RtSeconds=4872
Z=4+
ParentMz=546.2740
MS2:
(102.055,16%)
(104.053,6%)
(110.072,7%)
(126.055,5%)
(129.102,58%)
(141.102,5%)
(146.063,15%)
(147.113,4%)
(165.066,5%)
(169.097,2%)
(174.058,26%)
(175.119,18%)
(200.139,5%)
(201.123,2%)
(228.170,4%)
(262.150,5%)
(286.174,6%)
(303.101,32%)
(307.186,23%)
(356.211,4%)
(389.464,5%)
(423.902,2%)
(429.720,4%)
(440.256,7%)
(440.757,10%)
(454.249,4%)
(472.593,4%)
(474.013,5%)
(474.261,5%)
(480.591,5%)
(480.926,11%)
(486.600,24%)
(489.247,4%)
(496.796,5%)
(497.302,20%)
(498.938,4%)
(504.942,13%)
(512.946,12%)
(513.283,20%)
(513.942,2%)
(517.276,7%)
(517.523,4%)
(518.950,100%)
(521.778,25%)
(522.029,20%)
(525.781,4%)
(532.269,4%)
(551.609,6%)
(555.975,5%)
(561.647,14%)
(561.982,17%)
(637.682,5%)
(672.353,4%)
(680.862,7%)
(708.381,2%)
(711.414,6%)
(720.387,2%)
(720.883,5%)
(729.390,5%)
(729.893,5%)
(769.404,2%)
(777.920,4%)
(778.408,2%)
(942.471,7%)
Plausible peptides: {"[+42.0106]-MEVKPPPGRPQPDS[+79.9663]GRRR": "highly likely, 90%"}
Modified residues: acetylation on the N-terminus and phosphorylation on S14 | Formula: C88H149N32O29PS | Monoisotopic mass: 2181.0627 Da | Mass error: +1.9 ppm | Bonds covered: 4 of 17 | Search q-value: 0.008 | Residues the ladder does not order: V3-K4, P5-R17
What each peak is: E immonium at 102.055, M immonium at 104.053, a1 at 146.063, b1 at 174.058, y1 at 175.119, b2 at 303.101, y5-98^2 at 307.186, precursor-98^4 at 521.778, precursor-98^4 iso1 at 522.029, y9-98^2 at 525.781, y14^3 at 551.609, y12-98^2 at 680.862, y13-98^2 at 729.390, y13-98^2 iso1 at 729.893, y14-98^2 at 777.920

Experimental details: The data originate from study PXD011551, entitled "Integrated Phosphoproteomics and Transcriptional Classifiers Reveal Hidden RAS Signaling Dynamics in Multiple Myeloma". Sample species: Homo sapiens. Experimental condition: health: multiple myeloma; strain: MM.1S; extract: phosphopeptide enrichment (Fe3+-IMAC). Protein digestion was performed with trypsin. Peptides were fragmented with HCD and the spectra were recorded on Q Exactive Plus.